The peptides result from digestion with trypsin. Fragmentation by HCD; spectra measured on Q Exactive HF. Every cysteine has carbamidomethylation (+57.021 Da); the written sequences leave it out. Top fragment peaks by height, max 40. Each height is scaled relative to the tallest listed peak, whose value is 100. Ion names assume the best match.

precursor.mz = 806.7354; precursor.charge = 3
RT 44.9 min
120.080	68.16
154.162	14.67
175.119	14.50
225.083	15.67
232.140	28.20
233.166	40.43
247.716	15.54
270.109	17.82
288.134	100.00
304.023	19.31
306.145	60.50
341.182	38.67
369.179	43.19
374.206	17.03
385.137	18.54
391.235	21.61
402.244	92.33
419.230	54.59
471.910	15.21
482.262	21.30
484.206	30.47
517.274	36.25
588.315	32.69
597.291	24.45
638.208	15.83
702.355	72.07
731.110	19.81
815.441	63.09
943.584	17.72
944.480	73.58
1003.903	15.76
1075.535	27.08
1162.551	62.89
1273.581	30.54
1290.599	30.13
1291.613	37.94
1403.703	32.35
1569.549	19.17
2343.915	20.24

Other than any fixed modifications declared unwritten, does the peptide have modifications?
No, nothing to report.

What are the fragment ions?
{"y(1) +R": 175.119, "y(2) +G": 232.140, "y(4) +GI": 402.244, "y(5) +D": 517.274, "y(6) +A": 588.315, "y(7) +N": 702.355, "y(8) +I": 815.441, "y(9) +E": 944.480, "y(10) +M": 1075.535, "y(11) +S": 1162.551, "y(12) +Q": 1290.599, "y(13) +I": 1403.703, "b(3) +GTF": 306.145, "b(4) +I": 419.230, "y(12)-NH3": 1273.581, "b(3)-H2O": 288.134, "a(4)": 391.235, "int. PDG": 270.109, "int. PDGV": 369.179, "int. DPDG": 385.137, "int. PDGVI": 482.262, "imm(F)": 120.080, "y(12) isotope": 1291.613}

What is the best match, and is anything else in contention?
GTFIIDPDGVIQSMEINADGIGR
Assignment confidence: 99%